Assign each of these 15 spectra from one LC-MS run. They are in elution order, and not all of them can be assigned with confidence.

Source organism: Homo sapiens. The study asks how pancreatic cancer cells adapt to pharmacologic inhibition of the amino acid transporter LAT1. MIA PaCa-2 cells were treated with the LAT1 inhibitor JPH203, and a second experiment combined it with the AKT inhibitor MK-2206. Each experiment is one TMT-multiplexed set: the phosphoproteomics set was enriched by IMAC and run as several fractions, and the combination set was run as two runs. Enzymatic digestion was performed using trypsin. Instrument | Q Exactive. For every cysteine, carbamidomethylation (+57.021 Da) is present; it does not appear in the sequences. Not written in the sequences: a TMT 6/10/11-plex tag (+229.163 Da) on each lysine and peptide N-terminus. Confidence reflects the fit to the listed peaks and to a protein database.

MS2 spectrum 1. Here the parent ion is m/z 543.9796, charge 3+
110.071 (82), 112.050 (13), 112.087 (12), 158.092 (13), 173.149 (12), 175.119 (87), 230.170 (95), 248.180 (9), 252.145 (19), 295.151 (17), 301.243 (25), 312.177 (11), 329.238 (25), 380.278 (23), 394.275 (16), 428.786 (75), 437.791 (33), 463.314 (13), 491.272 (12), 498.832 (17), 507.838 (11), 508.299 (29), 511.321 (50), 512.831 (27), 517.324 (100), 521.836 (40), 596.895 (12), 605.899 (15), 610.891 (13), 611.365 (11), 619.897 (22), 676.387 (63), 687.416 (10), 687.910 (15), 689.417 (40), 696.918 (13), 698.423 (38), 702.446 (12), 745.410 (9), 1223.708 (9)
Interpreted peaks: 230.170 tag ion, 175.119 y1, 110.071 Imm-H, 428.786 b4-H3PO4++, 676.387 y6, 511.321 precursor-H3PO4+++, 508.299 y4, 512.831 b6-H3PO4++, 301.243 a1, 329.238 b1, 295.151 y2-NH3, 394.275 b3++, 610.891 b8-H3PO4++, 158.092 y1-NH3, 491.272 y4-NH3, 112.087 Imm-R-NH3, 312.177 y2, 745.410 y7-H3PO4
Hits:
1. VTKS(ph)PAPVHR 0.99

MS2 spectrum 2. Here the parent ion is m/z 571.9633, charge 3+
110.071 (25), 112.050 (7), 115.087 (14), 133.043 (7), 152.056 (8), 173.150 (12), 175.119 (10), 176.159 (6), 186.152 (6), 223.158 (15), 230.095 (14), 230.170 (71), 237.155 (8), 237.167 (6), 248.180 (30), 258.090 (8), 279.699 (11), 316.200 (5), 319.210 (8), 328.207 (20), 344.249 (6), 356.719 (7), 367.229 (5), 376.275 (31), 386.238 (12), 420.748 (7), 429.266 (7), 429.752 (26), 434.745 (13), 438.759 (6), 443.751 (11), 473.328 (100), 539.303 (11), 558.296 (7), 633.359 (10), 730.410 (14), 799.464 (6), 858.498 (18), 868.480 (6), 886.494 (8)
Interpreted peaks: 473.328 y2, 230.170 tag ion, 376.275 y1, 328.207 b4-H3PO4++, 730.410 y4, 443.751 b7-H3PO4++, 539.303 precursor-H3PO4+++, 633.359 y3, 886.494 b7-H3PO4, 237.155 b2++, 133.043 Imm-C(cam), 356.719 b5-H3PO4++, 799.464 b6-H3PO4, 237.167 y2++
Hits:
1. RSLS(ph)GSSPCPK 0.95

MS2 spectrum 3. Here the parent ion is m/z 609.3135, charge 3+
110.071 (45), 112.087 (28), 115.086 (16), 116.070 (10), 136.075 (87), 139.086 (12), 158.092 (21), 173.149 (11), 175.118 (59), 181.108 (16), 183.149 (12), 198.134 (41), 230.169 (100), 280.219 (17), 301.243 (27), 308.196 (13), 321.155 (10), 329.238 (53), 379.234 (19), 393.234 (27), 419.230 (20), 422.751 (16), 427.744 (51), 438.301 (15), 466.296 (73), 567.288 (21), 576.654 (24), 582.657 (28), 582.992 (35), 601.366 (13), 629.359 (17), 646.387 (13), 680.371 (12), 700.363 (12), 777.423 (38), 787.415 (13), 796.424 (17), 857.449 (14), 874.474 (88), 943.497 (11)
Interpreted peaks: 230.169 tag ion, 874.474 y8, 136.075 Imm-Y, 466.296 b2, 175.118 y1, 329.238 b1, 427.744 b5-H3PO4++, 110.071 Imm-H, 777.423 y7, 112.087 Imm-R-NH3, 301.243 a1, 393.234 b4++, 576.654 precursor-H3PO4+++, 158.092 y1-NH3, 567.288 y5, 379.234 internal PPLA, 629.359 b3, 438.301 a2, 857.449 y8-NH3, 308.196 internal PPL, 601.366 a3, 680.371 y6, 700.363 y12-H3PO4++, 943.497 y9-H3PO4, 321.155 y2-NH3
Hits:
1. VHYRS(ph)PPLATGYR 0.99

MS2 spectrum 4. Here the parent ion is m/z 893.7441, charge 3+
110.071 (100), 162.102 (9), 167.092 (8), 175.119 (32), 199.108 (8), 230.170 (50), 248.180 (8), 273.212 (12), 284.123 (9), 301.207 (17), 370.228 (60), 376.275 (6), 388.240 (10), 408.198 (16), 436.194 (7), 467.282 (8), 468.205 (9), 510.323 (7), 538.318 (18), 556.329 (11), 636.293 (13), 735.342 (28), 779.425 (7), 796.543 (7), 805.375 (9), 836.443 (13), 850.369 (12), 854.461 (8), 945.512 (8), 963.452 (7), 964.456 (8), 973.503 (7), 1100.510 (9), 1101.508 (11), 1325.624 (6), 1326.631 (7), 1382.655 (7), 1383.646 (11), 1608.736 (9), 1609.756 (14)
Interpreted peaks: 110.071 Imm-H, 370.228 b2-H3PO4, 230.170 tag ion, 175.119 y1, 735.342 y6, 538.318 b4-H3PO4, 301.207 b1, 636.293 b4, 836.443 b8-H3PO4, 273.212 a1, 850.369 y7, 1101.508 y9 isotope, 1100.510 y9, 284.123 internal PEG, 468.205 b2, 1608.736 y15, 467.282 b3-H3PO4, 964.456 y8 isotope, 1326.631 y12 isotope, 963.452 y8, 973.503 b9-H3PO4, 436.194 internal PGSGH, 779.425 b7-H3PO4, 1325.624 y12
Hits:
1. AS(ph)PAPGSGHPEGPGAHLDMNSLDR 0.99

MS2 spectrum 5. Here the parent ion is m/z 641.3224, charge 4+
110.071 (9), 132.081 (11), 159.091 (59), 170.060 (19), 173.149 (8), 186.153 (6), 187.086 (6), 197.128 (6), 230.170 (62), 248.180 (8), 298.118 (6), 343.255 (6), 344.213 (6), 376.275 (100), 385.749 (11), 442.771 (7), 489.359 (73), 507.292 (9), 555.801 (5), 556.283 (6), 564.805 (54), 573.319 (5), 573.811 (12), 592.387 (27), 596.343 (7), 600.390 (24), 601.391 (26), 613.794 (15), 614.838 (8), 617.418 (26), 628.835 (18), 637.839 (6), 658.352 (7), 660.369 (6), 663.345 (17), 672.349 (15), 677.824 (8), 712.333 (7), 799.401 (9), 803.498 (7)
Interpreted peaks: 376.275 y1, 489.359 y2, 230.170 tag ion, 159.091 Imm-W, 564.805 b6-H3PO4++, 617.418 y3, 600.390 y3-NH3, 628.835 b7-H3PO4++, 672.349 b8-H3PO4++, 613.794 b6++, 385.749 b3-H3PO4++, 507.292 b5-H3PO4++, 677.824 b7++, 712.333 b8-H2O++, 442.771 b4-H3PO4++, 803.498 y4, 344.213 b1, 556.283 b5++
Hits:
1. NKS(ph)NEDQSM(ox)GNWQIK 0.99

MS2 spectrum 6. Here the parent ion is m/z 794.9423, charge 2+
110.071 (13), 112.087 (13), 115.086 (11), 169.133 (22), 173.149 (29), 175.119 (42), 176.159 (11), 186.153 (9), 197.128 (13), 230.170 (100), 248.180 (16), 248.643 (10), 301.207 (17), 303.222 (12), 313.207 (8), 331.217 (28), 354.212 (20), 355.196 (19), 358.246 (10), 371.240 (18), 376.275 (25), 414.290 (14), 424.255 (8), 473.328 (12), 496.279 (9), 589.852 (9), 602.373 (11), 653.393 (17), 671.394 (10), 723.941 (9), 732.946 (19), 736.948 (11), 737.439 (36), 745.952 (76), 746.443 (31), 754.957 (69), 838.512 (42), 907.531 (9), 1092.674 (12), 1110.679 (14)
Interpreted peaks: 230.170 tag ion, 745.952 precursor-H3PO4++, 175.119 y1, 838.512 y8, 331.217 b1, 354.212 y3-NH3, 355.196 internal PLSG, 371.240 y3, 653.393 b4-H3PO4, 112.087 Imm-R-NH3, 303.222 a1, 907.531 y9-H3PO4
Hits:
1. TPRS(ph)PLSGIPVR 0.90

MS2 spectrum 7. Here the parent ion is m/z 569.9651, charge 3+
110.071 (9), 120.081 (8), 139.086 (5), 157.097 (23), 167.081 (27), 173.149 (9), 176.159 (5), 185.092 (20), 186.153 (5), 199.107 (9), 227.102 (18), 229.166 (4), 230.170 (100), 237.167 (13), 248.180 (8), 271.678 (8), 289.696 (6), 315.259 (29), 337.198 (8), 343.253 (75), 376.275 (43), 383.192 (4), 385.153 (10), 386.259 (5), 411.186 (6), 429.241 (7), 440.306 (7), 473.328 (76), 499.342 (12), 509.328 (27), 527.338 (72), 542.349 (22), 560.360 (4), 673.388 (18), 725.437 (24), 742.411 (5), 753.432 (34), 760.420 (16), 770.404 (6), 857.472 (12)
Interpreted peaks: 230.170 tag ion, 473.328 y2, 343.253 b1, 527.338 b3, 376.275 y1, 753.432 b5, 315.259 a1, 167.081 internal PS-H2O, 509.328 b3-H2O, 725.437 a5, 157.097 internal PS-CO, 542.349 y3-H3PO4, 185.092 internal PS, 227.102 internal PE, 673.388 y4-H3PO4, 760.420 y5-H3PO4, 237.167 y2++, 857.472 y6-H3PO4, 499.342 a3, 199.107 internal PE-CO, 337.198 y4-H3PO4++, 271.678 y3-H3PO4++, 440.306 b2, 429.241 y6-H3PO4++, 411.186 internal PSPE
Hits:
1. LPSPEPSMS(ph)PK 0.99

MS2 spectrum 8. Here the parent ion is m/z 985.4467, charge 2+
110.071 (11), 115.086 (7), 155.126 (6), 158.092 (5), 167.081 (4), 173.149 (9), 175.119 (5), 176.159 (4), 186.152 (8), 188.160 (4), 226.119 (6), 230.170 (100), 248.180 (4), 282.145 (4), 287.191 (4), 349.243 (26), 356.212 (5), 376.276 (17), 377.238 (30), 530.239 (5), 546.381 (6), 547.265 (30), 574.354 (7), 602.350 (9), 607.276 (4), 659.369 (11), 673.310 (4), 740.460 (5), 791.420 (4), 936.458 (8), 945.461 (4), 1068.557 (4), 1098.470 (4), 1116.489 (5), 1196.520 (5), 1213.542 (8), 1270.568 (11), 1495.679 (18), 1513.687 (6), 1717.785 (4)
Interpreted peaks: 230.170 tag ion, 377.238 b1, 547.265 y5, 349.243 a1, 1495.679 y15-H3PO4, 659.369 b4, 1270.568 y13-H3PO4, 602.350 b3, 936.458 precursor-H3PO4++, 1213.542 y12-H3PO4, 574.354 a3, 226.119 internal PQ, 175.119 y1, 158.092 y1-NH3, 1116.489 y11-H3PO4, 530.239 y5-NH3, 607.276 y12-H3PO4++, 673.310 y7-H3PO4, 282.145 internal PPS, 1068.557 b8
Hits:
1. FPQGPPSQMGS(ph)PMGSR 0.98

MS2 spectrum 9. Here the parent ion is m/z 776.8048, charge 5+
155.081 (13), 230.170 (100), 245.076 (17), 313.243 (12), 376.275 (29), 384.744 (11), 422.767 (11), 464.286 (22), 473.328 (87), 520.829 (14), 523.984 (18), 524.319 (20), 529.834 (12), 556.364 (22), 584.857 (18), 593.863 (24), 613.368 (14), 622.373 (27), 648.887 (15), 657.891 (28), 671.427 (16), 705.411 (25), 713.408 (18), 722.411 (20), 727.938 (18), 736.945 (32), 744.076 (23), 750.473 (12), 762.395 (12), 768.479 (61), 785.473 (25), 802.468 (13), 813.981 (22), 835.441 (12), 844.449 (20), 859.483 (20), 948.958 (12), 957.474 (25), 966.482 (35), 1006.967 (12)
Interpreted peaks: 230.170 tag ion, 473.328 y2, 768.479 y5, 736.945 y9++, 376.275 y1, 785.473 y10++, 705.411 internal PSYK, 957.474 b13-H3PO4++, 464.286 b4-H3PO4++, 556.364 y3-H2O, 813.981 y11++, 524.319 y10+++ isotope, 727.938 y9-H2O++, 523.984 y10+++, 584.857 b6-H3PO4++, 713.408 b9-H3PO4++, 245.076 internal ED, 671.427 y4, 648.887 b8-H3PO4++, 520.829 b5-H3PO4++, 613.368 b7-H3PO4++, 802.468 internal PPSYK, 155.081 internal GP, 750.473 y5-H2O, 835.441 b11-H3PO4++, 762.395 b9++, 948.958 b12++, 384.744 y5++, 422.767 b3++
Hits:
1. KEQT(ph)LQGAEEDEDLEGPPSYKPPTPK 0.99

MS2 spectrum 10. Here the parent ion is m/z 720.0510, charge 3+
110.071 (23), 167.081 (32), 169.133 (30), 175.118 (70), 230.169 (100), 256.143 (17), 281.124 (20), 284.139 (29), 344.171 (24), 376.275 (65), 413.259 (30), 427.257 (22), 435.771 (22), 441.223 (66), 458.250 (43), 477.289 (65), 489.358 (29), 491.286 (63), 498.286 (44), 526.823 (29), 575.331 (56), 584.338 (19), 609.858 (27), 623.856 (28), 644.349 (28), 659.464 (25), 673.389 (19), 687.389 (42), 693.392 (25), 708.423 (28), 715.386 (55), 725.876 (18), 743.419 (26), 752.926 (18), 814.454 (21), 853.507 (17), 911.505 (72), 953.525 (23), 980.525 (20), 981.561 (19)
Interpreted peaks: 230.169 tag ion, 911.505 y8, 175.118 y1, 441.223 y3-NH3, 491.286 b6++, 575.331 b8-H3PO4++, 715.386 y6, 498.286 b2-NH3, 458.250 y3, 687.389 precursor-H3PO4+++, 284.139 internal PW, 623.856 b9-H3PO4++, 708.423 b4-NH3, 644.349 y5, 344.171 y2-NH3, 427.257 b5++, 814.454 y7, 980.525 y9-H3PO4, 673.389 b10-H3PO4++, 981.561 b6, 853.507 b5, 256.143 internal PW-CO
Hits:
1. ERPLQQVS(ph)PVASVPWR 0.99

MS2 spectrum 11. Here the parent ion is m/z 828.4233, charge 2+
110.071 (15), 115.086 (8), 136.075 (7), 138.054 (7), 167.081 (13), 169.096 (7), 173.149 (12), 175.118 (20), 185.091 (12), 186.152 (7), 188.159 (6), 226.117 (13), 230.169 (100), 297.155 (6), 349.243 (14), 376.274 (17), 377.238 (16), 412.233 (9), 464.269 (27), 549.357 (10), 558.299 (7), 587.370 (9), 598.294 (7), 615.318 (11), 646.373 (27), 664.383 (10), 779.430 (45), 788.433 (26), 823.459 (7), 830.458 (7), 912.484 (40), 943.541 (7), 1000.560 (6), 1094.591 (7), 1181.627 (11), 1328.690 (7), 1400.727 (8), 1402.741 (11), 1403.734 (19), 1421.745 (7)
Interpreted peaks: 230.169 tag ion, 779.430 precursor-H3PO4++, 912.484 y9, 646.373 b4-H3PO4, 464.269 b2, 175.118 y1, 377.238 b1, 349.243 a1, 226.117 internal PQ, 167.081 internal PS-H2O, 185.091 internal PS, 1181.627 y12-H3PO4, 615.318 y6, 549.357 a3, 598.294 y6-NH3, 830.458 b6-H3PO4, 1094.591 y11-H3PO4, 558.299 y5, 943.541 b7-H3PO4, 297.155 internal PQA, 1000.560 b8-H3PO4
Hits:
1. FSLS(ph)PSLGPQASR 0.95

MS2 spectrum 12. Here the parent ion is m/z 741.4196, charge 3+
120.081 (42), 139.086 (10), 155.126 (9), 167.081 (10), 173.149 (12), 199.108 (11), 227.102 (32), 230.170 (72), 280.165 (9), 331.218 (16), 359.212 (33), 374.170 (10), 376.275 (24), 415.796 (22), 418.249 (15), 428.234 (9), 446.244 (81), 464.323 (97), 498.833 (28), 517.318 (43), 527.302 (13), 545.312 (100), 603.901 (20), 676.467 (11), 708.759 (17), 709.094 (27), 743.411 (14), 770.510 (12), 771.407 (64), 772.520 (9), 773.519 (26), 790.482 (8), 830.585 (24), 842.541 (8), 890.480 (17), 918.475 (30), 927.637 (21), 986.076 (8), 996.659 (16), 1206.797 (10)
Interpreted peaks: 545.312 b3, 464.323 y4++, 446.244 b2, 230.170 tag ion, 771.407 b5, 517.318 a3, 120.081 Imm-F, 359.212 b1, 227.102 internal PE, 918.475 b6, 498.833 y5-H3PO4++, 709.094 precursor-H3PO4+++ isotope, 830.585 y3, 376.275 y1, 415.796 y3++, 927.637 y4, 603.901 y7-H3PO4++, 708.759 precursor-H3PO4+++, 890.480 a6, 331.218 a1, 996.659 y5-H3PO4, 418.249 a2, 743.411 a5, 527.302 b3-H2O, 199.108 internal PE-CO, 374.170 internal PEF, 1206.797 y7-H3PO4, 428.234 b2-H2O, 790.482 y10-H3PO4++
Hits:
1. ESVPEFPLS(ph)PPKK 0.99

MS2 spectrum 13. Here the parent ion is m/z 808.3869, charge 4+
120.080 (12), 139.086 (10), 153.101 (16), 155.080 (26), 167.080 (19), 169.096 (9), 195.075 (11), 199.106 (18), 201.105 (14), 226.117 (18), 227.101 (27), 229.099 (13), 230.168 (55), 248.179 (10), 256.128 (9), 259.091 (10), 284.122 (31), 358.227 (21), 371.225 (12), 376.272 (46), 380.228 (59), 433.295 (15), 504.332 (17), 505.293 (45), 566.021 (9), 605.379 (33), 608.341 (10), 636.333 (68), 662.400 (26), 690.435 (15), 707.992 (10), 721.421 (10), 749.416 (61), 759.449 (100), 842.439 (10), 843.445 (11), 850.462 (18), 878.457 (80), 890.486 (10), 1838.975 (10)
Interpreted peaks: 759.449 y5, 878.457 b6, 636.333 b4, 749.416 b5, 380.228 y5++, 230.168 tag ion, 376.272 y1, 505.293 b3, 605.379 y3, 284.122 internal PEG, 227.101 internal EP, 662.400 y4, 155.080 internal PG, 358.227 b2, 199.106 internal EP-CO, 226.117 internal PAG, 850.462 a6, 504.332 y2, 201.105 internal PM-CO, 229.099 internal PM, 120.080 Imm-F, 371.225 y5-H2O++, 890.486 y6, 608.341 a4, 721.421 a5, 169.096 internal PA, 256.128 internal PGT
Hits:
1. GAFMLEPEGM(ox)S(ph)PMEPAGVSPMPGTQK 0.35
2. GAFMLEPEGM(ox)SPMEPAGVS(ph)PMPGTQK 0.25
3. GAFMLEPEGMS(ph)PM(ox)EPAGVSPMPGTQK 0.25
4. something else 0.15
The fragments leave the site open.

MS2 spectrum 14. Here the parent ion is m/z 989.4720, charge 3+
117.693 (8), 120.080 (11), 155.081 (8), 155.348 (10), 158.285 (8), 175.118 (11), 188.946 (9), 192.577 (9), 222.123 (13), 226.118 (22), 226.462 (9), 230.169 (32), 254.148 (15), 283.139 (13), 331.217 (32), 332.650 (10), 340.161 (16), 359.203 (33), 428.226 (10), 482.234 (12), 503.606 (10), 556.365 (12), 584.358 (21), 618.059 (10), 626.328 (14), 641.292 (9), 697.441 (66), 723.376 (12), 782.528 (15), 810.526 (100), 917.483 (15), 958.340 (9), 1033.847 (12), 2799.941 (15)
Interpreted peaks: 810.526 b6, 697.441 b5, 359.203 y3, 230.169 tag ion, 331.217 b1, 226.118 internal PGA, 584.358 b4, 340.161 internal PGAGG, 917.483 y9-H3PO4, 254.148 internal PGV, 782.528 a6, 626.328 y6-H3PO4, 283.139 internal PGAG, 556.365 a4, 723.376 y7-H3PO4, 175.118 y1, 120.080 Imm-F, 428.226 y4-H3PO4, 155.081 internal PG
Hits:
1. TPGVLLPGAGGAAGFGMTS(ph)PPPPTS(ph)PSR 0.75
2. TPGVLLPGAGGAAGFGMT(ph)SPPPPTS(ph)PSR 0.10
3. something else 0.15
The fragments leave the site open.

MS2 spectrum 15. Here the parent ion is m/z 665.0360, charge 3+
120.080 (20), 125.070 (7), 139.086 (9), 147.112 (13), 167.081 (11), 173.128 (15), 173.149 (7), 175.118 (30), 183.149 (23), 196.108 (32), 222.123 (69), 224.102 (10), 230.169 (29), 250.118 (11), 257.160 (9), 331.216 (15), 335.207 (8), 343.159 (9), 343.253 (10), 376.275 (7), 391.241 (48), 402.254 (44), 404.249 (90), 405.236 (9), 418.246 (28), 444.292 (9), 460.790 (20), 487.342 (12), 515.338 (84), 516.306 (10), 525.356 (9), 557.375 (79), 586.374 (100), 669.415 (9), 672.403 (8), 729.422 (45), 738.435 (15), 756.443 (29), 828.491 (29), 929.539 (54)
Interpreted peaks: 586.374 b4, 515.338 b3, 557.375 y5, 929.539 y9, 729.422 y7, 402.254 b2, 175.118 y1, 230.169 tag ion, 828.491 y8, 756.443 b6-H3PO4, 331.216 b1, 487.342 a3, 257.160 y2-NH3, 444.292 y4, 343.159 internal GDLG, 669.415 b5-H2O, 672.403 y6
Hits:
1. TALATS(ph)PITVGDLGIVR 0.60
2. TALAT(ph)SPITVGDLGIVR 0.40
The fragments leave the site open.